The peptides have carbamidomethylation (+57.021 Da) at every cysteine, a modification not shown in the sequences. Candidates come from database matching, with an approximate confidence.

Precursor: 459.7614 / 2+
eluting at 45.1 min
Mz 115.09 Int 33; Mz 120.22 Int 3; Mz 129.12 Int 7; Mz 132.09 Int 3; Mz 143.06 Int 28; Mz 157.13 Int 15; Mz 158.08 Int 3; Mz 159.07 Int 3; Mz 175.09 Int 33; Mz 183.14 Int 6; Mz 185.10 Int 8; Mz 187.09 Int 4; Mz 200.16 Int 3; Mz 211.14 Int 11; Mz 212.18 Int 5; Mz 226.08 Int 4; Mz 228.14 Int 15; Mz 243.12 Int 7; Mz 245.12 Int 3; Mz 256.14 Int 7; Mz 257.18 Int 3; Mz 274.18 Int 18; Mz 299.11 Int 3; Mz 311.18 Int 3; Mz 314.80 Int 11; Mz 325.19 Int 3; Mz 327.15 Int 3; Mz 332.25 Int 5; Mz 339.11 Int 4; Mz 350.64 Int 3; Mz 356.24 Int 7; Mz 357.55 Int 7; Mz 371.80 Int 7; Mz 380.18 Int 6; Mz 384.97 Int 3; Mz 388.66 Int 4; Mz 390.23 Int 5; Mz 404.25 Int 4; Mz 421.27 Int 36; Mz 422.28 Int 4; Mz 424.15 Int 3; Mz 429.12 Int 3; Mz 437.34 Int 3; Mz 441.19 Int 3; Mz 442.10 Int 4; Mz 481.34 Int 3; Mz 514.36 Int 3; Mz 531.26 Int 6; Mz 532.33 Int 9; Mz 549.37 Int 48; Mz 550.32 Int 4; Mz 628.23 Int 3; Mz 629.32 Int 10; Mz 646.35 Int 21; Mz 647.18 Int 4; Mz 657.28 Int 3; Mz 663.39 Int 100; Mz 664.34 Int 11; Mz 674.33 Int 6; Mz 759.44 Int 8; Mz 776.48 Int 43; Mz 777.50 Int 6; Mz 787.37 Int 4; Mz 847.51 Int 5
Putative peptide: AALNQFVR - 0.99
Precursor error: -0.1 ppm
Cleavages seen: 7 of 7
From protein: SDR family NAD(P)-dependent oxidoreductase (N4G62_09400, A0ABU5LQQ8)
Measured neutral mass: 917.508 Da
Residues whose order the peaks leave open: none
Annotation:
y1: 175.09
y2: 274.18
y3: 421.27
y4: 549.37
y5: 663.39
y6: 776.48
y7: 847.51
b2: 143.06
y1-H2O: 157.13
y3-NH3: 404.25
y4-H2O: 531.26
y4-NH3: 532.33
y5-NH3: 646.35
y6-NH3: 759.44
b5-NH3: 481.34
b6-NH3: 628.23
a2: 115.09
a3: 228.14
imm(F): 120.22
y3+i: 422.28
y4+i: 550.32
y5-NH3+i: 647.18
y5+i: 664.34
y6+i: 777.50

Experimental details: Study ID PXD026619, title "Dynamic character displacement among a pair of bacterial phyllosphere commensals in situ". The study's record names Rhizobium sp. Leaf68 and Sphingomonas sp. Leaf257. The proteins were cleaved with trypsin. Mass spectrometer Orbitrap Fusion, fragmentation HCD. Fragment masses are of low resolution, good to about 0.5 m/z.